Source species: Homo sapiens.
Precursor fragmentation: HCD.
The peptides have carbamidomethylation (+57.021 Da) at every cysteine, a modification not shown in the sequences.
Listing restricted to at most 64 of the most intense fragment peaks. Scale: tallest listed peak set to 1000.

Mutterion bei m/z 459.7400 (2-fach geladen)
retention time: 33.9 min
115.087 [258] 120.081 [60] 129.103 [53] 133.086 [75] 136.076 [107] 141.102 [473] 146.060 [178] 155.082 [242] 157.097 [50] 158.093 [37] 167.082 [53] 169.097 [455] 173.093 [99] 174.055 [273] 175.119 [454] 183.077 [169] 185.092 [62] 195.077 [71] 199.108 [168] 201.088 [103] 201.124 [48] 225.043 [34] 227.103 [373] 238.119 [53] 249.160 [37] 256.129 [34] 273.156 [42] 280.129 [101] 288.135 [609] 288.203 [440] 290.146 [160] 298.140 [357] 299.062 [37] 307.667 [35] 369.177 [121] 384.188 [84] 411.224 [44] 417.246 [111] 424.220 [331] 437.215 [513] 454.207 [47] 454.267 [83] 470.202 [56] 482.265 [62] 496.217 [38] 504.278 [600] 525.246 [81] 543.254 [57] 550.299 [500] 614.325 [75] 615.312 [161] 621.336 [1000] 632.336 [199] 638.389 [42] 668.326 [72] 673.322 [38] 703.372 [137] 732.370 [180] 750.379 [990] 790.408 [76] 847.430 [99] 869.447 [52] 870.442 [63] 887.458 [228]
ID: APEALFDR
Certainty: 0.99
Other candidates: nothing close
PTMs: none
Formula: C41H63N11O13
Precursor mass error: +5.2 ppm
Residues whose order the peaks leave open: none
Identified fragments: 120.081 imm(F), 141.102 a2, 158.093 y1-NH3, 169.097 b2, 173.093 internal-EA-CO, 175.119 y1, 183.077 internal-EA-H2O, 199.108 internal-PE-CO, 201.088 internal-EA, 227.103 internal-PE, 280.129 b3-H2O, 290.146 y2, 298.140 b3, 369.177 b4, 411.224 internal-PEAL, 424.220 y7²⁺, 437.215 y3, 454.267 a5, 482.265 b5, 550.299 y4, 621.336 y5, 673.322 internal-PEALFD, 732.370 y6-H2O, 750.379 y6, 847.430 y7